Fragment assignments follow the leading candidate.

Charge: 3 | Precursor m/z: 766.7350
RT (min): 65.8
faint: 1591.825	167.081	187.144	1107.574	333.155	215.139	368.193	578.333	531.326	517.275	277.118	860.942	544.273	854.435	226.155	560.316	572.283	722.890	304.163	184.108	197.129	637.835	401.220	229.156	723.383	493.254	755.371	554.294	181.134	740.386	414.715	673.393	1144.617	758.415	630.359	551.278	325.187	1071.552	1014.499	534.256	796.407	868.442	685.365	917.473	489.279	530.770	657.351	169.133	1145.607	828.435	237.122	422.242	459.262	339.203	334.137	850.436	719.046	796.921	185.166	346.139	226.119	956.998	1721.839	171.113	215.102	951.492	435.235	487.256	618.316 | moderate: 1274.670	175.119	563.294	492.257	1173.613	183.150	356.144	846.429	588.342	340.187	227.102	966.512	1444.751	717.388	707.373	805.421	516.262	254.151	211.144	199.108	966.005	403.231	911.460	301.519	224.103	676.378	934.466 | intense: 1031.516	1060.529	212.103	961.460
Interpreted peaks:
mz,ion
175.119,y1 +R
304.163,y2 +E
403.231,y3 +V
531.326,y4 +K
588.342,y5 +G
717.388,y6 +E
846.429,y7 +E
961.460,y8 +D
1060.529,y9 +V
530.770,y9++
1173.613,y10 +I
1274.670,y11 +T
637.835,y11++
1444.751,y13 +GI
722.890,y13++
1591.825,y14 +F
796.407,y14++
860.942,y15++ +E
917.473,y16++ +L
966.005,y17++ +P
1071.552,y19++ +PN
254.151,b2 +[+57.0215]-VP
368.193,b3 +N
578.333,b5 +PL
707.373,b6 +E
854.435,b7 +F
911.460,b8 +G
828.435,y7-H2O
414.715,y7-H2O++
685.365,y12-H2O++
956.998,y17-H2O++
1014.499,y18-NH3++
560.316,b5-H2O
1107.574,b10-H2O
226.155,a2
171.113,internal GI
183.150,internal PL-CO
184.108,internal PN-CO
187.144,internal IT-CO
197.129,internal IT-H2O
211.144,internal PL
212.103,internal PN
215.102,internal VD
215.139,internal IT
277.118,internal EF
325.187,internal NPL
334.137,internal EFG
340.187,internal PLE
422.242,internal PNPL
487.256,internal PLEF
966.512,y17++ M+1
Sequence: [+57.0215]-VPNPLEFGITIVDEEGKVER
Reliability: likely
Not ruled out: none close
Measured neutral mass: 2297.183 Da

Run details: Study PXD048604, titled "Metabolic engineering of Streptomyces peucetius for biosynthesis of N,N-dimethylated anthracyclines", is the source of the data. The specimen is from Streptomyces peucetius subsp. caesius. Proteins were digested with trypsin. Tandem mass spectra were obtained on Q Exactive HF by means of HCD fragmentation.